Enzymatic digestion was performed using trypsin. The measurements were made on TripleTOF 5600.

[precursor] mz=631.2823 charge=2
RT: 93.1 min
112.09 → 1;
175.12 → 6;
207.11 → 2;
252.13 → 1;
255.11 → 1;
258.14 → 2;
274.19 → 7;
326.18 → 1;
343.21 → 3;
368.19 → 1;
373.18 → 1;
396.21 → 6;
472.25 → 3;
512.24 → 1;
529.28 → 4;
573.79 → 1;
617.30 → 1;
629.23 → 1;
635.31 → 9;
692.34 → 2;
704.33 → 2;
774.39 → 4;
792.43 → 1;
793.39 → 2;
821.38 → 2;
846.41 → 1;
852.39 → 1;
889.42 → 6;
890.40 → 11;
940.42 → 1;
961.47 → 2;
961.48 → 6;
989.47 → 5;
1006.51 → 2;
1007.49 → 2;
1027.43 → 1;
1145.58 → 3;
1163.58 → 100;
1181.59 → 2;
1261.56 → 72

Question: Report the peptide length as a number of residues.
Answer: The peptide is 10 residues long.

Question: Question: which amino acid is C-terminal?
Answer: R (arginine).

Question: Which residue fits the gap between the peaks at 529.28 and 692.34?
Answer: The spacing comes out at 163.06. That corresponds to tyrosine (Y), residue mass 163.06.

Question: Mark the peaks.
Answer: imm(R-NH3) = 112.09 | y1 = 175.12 | b3 = 258.14 | y2 = 274.19 | y3-H3PO4 = 343.21 | y6-H3PO4++ = 396.21 | y4-H3PO4 = 472.25 | b5-NH3 = 512.24 | b5 = 529.28 | y5-H3PO4 = 635.31 | b6 = 692.34 | b7 = 821.38 | b8-H3PO4 = 890.40 | b9-H3PO4 = 989.47 | precursor = 1261.56

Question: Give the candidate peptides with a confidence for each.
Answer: SGLDRYES(+79.97)VR
ID confidence: high, 99%
Also possible: none